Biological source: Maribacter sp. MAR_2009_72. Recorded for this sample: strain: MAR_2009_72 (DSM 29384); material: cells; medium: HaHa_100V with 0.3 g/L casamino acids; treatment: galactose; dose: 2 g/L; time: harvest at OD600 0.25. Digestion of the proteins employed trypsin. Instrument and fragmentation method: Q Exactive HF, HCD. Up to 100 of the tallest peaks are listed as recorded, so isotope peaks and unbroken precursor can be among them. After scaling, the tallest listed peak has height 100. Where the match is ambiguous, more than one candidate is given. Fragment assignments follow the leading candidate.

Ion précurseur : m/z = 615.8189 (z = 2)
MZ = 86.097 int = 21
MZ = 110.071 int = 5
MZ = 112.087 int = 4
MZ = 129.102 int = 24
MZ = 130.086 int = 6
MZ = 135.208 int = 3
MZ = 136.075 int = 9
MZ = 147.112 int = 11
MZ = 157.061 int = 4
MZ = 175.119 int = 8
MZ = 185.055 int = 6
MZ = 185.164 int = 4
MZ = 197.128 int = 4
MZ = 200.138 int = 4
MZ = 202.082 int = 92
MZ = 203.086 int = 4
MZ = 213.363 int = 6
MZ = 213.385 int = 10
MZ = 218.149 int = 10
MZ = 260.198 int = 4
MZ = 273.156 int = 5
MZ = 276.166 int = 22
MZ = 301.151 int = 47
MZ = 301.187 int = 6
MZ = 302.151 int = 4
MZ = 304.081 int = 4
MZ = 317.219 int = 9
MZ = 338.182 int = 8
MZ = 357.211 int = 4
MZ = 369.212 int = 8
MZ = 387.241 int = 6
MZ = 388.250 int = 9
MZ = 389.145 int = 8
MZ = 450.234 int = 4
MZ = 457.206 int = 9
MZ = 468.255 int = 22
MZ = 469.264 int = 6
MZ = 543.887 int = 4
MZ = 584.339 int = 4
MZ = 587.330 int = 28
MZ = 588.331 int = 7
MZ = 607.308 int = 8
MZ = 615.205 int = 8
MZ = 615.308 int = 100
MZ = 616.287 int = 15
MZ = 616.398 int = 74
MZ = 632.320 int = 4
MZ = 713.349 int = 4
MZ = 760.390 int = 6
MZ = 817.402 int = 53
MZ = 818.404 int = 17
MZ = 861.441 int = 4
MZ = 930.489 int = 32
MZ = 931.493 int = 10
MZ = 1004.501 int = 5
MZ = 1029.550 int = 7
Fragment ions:
b2	202.082
y8	817.402
b3	301.151
y9	930.489
y1-H2O	129.102
imm(L/I)	86.097
y8 iso1	818.404
y1	147.112
y9 iso1	931.493
y2	218.149
y4	388.250
y3	317.219
precursor-NH3^2	607.308
y10	1029.550
b2-NH3	185.055
y7	760.390
y1-NH3	130.086
a3	273.156
b3 iso1	302.151
y2-H2O	200.138
y6	632.320
b2 iso1	203.086
Call: SNVIGQDEAVAK (high)
Modified residues: none
Formula: C51H87N15O20
Backbone bonds with an ion: 9 of 11
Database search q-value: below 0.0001
Order taken from the database: S1-N2, D7-E8